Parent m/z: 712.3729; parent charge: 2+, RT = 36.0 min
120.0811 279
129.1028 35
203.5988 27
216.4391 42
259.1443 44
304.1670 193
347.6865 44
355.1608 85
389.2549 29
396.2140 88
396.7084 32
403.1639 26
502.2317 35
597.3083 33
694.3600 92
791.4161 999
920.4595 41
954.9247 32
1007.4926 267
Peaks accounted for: 597.3083 y6 | 694.3600 y7 +P | 347.6865 y7^2 | 791.4161 y8 +P | 396.2140 y8^2 | 920.4595 y9 +E | 1007.4926 y10 +S | 304.1670 b3 +VGF | 129.1028 a2 | 120.0811 imm. F
Putative peptide: VGFISEPPPGGNPR, 0.90
Modified residues: none
Elemental formula: C64H98N18O19
Calculated mass: 1422.7256 Da
Backbone bonds with an ion: 6 of 13
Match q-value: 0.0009
Precursor neutral mass: 1422.731 Da

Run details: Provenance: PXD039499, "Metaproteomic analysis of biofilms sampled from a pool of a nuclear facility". Sample conditions: organism: biofilm bacterial community (Sphingomonas, Caulobacter, Acidovorax); material: biofilm scraped from pool wall; setting: storage pool for radioactive materials in a nuclear facility. Protein digestion was performed with trypsin. The peptides were measured on Q Exactive HF.